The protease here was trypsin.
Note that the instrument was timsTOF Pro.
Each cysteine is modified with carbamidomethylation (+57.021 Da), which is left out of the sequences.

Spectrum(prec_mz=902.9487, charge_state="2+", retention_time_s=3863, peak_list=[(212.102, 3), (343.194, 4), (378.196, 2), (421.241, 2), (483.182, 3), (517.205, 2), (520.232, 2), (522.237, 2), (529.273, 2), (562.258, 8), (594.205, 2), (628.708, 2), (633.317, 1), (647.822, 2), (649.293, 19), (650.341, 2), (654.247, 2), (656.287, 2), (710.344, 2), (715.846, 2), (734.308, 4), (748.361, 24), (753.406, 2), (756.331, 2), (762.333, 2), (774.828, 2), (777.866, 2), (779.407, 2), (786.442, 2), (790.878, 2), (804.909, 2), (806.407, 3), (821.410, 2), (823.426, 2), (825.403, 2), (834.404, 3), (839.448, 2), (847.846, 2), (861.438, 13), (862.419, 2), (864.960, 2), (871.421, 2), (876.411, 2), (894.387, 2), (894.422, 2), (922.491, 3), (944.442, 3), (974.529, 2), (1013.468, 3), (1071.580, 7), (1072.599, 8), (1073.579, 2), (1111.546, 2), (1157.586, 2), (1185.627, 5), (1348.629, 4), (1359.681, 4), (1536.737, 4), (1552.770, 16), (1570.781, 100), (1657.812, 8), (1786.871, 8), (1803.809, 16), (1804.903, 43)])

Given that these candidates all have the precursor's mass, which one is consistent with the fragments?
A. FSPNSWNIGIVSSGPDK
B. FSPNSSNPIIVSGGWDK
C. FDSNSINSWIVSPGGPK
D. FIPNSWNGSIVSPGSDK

Best fit: B

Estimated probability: 99%
Ion assignments:
PN internal 212.102
y5 562.258
y6 649.293
b7 734.308
y7 748.361
y8 861.438
precursor-NH3^2 894.422
b9 944.442
y9 974.529
y10 1071.580
y11 1185.627
y13 1359.681
y15-H2O 1552.770
y15 1570.781
y16 1657.812